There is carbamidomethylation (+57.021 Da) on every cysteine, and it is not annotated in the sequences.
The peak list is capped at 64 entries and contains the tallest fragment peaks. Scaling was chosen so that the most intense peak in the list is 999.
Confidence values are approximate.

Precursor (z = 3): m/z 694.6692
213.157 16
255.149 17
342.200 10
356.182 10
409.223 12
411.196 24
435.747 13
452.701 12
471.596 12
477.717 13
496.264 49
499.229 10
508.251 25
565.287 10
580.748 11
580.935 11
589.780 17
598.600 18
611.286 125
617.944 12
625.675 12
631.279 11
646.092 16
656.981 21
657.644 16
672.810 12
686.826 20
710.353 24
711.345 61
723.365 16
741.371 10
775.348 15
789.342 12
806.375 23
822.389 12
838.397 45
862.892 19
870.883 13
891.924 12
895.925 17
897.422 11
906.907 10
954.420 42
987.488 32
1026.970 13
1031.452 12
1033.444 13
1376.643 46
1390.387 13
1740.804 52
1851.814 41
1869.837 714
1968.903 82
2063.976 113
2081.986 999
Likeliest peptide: LVEEMREQLDEVDSHPR (prob. 0.99)
Modifications: none | Molecular formula: C86H140N26O32S | Monoisotopic mass: 2080.9848 Da | Error: +0.5 ppm | Explained intensity: 78% | Order taken from the database: M5-Q8, D10-E11, H15-R17
What each peak is: 213.157 -> b2+; 255.149 -> y2-NH3+; 342.200 -> b3+; 409.223 -> y3+; 411.196 -> y7-H2O++; 477.717 -> y8++; 496.264 -> y4+; 508.251 -> b8++; 580.935 -> y14+++; 589.780 -> y10-NH3++; 611.286 -> y5+; 686.826 -> b11++; 710.353 -> y6+; 741.371 -> b6-NH3+; 806.375 -> y13++; 822.389 -> y7-NH3+; 954.420 -> y8+; 1740.804 -> y14+; 1851.814 -> y15-H2O+; 1869.837 -> y15+; 1968.903 -> y16+; 2081.986 -> precursor+

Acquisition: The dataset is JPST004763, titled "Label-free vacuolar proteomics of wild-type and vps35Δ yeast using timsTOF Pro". The sample comes from Saccharomyces cerevisiae. The sample: strain: BY4741; material: isolated vacuoles; genotype: vps35 deletion; time: stationary phase. The peptides come from proteins digested with trypsin. The spectra were recorded on timsTOF Pro.